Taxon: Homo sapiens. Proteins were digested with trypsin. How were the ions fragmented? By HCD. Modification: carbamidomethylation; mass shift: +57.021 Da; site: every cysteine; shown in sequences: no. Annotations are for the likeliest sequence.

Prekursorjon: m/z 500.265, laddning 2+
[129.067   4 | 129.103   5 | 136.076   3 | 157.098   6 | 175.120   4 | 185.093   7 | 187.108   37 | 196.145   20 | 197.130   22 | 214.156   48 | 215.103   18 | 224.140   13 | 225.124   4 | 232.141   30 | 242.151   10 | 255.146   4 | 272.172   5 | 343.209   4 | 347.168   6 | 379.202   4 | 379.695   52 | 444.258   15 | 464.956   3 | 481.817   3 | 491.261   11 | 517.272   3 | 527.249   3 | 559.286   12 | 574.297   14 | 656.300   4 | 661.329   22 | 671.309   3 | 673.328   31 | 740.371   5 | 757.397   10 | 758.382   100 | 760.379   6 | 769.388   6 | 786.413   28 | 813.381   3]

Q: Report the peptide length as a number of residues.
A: 10 residues long.

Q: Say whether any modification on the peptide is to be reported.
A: Yes, modified as follows: deamidation on N8.

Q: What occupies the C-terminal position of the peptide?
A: Arginine [R].

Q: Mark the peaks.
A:
y(1) 175.120
y(2) 232.141
y(3) 347.168
y(5) 517.272
y(6) 574.297
y(7) 661.329
y(8) 758.382
y(8)++ 379.695
b(2) 242.151
y(8)-H2O 740.371
b(2)-H2O 224.140
b(2)-NH3 225.124
a(2) 214.156
precursor-H2O++ 491.261
int. PS-CO 157.098
int. PS 185.093
int. PSGGLN[Deamidated] 527.249

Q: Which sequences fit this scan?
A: QLPSGGLN[Deamidated]GR [99%]

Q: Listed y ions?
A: y1, y2, y3, y5, y6, y7 and y8.

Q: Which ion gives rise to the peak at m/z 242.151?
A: The signal at m/z 242.151 corresponds to b(2), namely the first 2 residues (QL), charge 1+.

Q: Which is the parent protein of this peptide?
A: Geranylgeranyl transferase type-2 subunit beta (RABGGTB, P53611), residues 223 to 232.

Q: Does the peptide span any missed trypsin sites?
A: Missed sites: 0.